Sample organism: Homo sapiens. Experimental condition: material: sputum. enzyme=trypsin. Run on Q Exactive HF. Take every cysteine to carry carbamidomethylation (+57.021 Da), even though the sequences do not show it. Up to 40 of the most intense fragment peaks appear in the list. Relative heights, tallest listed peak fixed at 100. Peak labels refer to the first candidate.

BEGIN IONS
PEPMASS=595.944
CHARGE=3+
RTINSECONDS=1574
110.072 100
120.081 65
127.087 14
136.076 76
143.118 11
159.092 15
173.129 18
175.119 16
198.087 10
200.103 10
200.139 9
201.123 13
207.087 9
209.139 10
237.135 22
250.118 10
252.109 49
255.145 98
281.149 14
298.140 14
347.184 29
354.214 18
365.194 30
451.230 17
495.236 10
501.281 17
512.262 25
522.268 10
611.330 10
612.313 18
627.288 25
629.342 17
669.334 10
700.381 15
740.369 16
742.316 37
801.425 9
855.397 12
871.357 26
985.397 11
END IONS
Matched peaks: 255.145 y2 +HV, 354.214 y3 +V, 501.281 y4 +F, 629.342 y5 +Q, 700.381 y6 +A, 801.425 y7 +T, 252.109 b2 +HN, 365.194 b3 +L, 512.262 b4 +F, 627.288 b5 +D, 742.316 b6 +D, 871.357 b7 +E, 985.397 b8 +N, 237.135 y2-H2O, 612.313 y5-NH3, 347.184 b3-H2O, 495.236 b4-NH3, 200.103 int AQ, 110.072 immonium H, 120.081 immonium F
Leading candidate: HNLFDDENTAQFVHV
Chance of being right: 0.99
Mods: none; Elemental formula: C79H112N22O26; Calculated monoisotopic mass: 1784.8118 Da; Explained intensity: 67%; Bonds covered: 12 of 14; Taxon: Homo sapiens; Order taken from the database: H1-N2, H14-V15